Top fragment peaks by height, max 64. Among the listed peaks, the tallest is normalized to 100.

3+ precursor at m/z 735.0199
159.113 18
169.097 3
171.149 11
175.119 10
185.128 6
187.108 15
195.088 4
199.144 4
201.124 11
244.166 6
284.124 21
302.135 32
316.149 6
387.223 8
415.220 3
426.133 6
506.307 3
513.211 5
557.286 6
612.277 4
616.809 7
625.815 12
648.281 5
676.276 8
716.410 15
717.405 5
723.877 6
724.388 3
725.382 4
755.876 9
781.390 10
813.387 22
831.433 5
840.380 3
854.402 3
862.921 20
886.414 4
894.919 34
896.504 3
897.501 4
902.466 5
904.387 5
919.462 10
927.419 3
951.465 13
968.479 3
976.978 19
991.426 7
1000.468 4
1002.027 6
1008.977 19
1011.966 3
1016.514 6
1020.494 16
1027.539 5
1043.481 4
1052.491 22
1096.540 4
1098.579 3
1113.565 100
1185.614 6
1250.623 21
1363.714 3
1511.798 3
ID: VSDLYDM[Oxidation]IHPNADNNLTVR
Assignment confidence: very high, 99%
Mods: oxidation on M7
Calculated monoisotopic mass: 2202.0375 Da
Mass error: +0.2 ppm
Share of listed intensity explained: 82%
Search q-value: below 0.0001
Identified fragments:
  159.11 a2+
  169.10 b2-H2O+
  175.12 y1+
  187.11 b2+
  201.12 int. TV
  284.12 b3-H2O+
  302.14 b3+
  316.15 int. SDL
  387.22 a4+
  415.22 b4+
  426.13 int. YDM[Oxidation]
  513.21 int. DM[Oxidation]IH
  557.29 y10++
  616.81 y11-H2O++
  625.82 y11++
  716.41 y6+
  723.88 y13-CH4SO++
  755.88 y13++
  781.39 y14-CH4SO++
  813.39 y14++
  831.43 y7+
  862.92 y15-CH4SO++
  886.41 y15-NH3++
  894.92 y15++
  902.47 y8+
  919.46 y16-CH4SO++
  951.47 y16++
  976.98 y17-CH4SO++
  1000.47 y17-NH3++
  1008.98 y17++
  1016.51 y9+
  1020.49 y18-CH4SO++
  1043.48 y18-H2O++
  1052.49 y18++
  1096.54 y10-NH3+
  1113.57 y10+
  1250.62 y11+
  1363.71 y12+

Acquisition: Sample: Maribacter sp. MAR_2009_72. Experimental condition: strain: MAR_2009_72 (DSM 29384); material: cells; medium: HaHa_100V with 0.3 g/L casamino acids; treatment: galactose; dose: 2 g/L; time: harvest at OD600 0.25. Proteins were digested with trypsin. Precursors were fragmented using HCD; instrument: Q Exactive HF.